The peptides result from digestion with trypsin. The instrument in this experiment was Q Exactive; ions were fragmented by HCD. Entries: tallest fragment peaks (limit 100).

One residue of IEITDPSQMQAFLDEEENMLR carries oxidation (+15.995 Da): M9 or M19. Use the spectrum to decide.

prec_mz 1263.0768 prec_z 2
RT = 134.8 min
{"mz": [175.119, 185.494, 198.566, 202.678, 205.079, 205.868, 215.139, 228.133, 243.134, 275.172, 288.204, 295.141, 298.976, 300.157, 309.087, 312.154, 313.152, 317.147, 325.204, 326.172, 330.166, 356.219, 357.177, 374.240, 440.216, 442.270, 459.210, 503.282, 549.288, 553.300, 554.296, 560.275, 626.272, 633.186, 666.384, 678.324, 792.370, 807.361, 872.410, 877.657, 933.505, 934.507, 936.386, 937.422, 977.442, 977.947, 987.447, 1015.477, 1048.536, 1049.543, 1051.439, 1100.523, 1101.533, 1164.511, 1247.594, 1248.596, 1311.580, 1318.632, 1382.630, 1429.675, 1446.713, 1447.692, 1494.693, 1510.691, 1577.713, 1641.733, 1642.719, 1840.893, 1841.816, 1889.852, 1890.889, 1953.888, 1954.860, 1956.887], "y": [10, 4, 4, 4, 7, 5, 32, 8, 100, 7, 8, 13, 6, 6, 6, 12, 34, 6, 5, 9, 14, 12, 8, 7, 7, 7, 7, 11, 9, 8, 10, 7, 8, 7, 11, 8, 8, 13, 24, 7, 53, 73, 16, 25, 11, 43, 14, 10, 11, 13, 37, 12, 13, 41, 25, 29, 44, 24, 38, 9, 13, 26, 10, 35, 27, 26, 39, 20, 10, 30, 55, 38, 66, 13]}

y9 at 1164.511, y10 at 1311.580 and y11 at 1382.630 can be matched with the modification on M19, but not with it on M9. It is on M19, making the peptide IEITDPSQMQAFLDEEENM[Oxidation]LR.

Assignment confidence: 0.99
Fragment ions:
175.119 → y1
215.139 → a2
243.134 → b2
288.204 → y2
295.141 → internal-PSQ-H2O
312.154 → internal-ITD-H2O
313.152 → internal-PSQ
330.166 → internal-ITD
356.219 → b3
459.210 → internal-EITD
549.288 → y4
678.324 → y5
807.361 → y6
872.410 → y7-CH4SO
977.442 → y16++
987.447 → y8-CH4SO
1015.477 → b9
1051.439 → y8
1100.523 → y9-CH4SO
1101.533 → y9-CH4SO isotope
1164.511 → y9
1247.594 → y10-CH4SO
1248.596 → y10-CH4SO isotope
1311.580 → y10
1318.632 → y11-CH4SO
1382.630 → y11
1510.691 → y12
1641.733 → y13
1953.888 → y16